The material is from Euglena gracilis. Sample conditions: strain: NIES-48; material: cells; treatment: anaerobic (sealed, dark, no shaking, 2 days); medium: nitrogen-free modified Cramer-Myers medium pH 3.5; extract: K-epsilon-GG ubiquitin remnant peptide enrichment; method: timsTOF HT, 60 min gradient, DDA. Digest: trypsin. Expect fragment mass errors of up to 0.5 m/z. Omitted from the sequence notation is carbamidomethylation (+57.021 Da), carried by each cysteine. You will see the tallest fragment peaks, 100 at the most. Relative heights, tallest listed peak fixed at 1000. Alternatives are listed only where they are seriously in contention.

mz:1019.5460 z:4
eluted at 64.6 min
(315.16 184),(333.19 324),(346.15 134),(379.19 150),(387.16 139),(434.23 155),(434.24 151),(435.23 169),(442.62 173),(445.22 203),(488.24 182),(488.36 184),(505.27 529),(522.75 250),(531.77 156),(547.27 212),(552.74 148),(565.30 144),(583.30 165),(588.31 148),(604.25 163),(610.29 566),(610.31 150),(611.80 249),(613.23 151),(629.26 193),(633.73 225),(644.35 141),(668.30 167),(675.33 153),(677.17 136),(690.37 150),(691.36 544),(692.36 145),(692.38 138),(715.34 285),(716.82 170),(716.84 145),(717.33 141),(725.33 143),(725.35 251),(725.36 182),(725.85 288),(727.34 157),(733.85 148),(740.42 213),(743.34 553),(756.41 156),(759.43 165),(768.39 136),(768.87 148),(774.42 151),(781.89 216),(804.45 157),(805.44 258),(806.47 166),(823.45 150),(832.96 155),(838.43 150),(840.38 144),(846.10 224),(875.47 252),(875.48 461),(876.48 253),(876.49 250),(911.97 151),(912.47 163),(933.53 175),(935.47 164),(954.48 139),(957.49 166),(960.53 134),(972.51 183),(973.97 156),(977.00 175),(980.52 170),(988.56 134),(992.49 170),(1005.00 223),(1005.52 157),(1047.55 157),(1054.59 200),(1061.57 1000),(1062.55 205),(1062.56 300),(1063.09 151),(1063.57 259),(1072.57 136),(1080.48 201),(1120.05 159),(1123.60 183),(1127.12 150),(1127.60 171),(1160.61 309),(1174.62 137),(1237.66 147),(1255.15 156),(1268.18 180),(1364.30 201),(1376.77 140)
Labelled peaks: 333.19 y3 | 434.23 y4 | 505.27 y5 | 691.36 y6 | 804.45 y7 | 875.48 y8 | 1061.57 y9 | 1174.62 y10 | 1376.77 y12 | 1127.12 y19++ | 743.34 b8 | 840.38 b9 | 1123.60 b12 | 1237.66 b13 | 911.97 b18++ | 1005.00 b19++ | 1054.59 b20++ | 1120.05 b21++ | 315.16 y3-H2O | 488.24 y5-NH3 | 613.23 b7-NH3 | 935.47 b10-H2O | 992.49 b11-H2O | 725.36 b8-H2O or b15++ | 692.36 y6 isotope | 876.48 y8 isotope | 1062.55 y9 isotope
Plausible peptides: {"LN(deam)GEGTGLPLGINDPILFWVMLTVFTTIWALWATSVK": 0.80}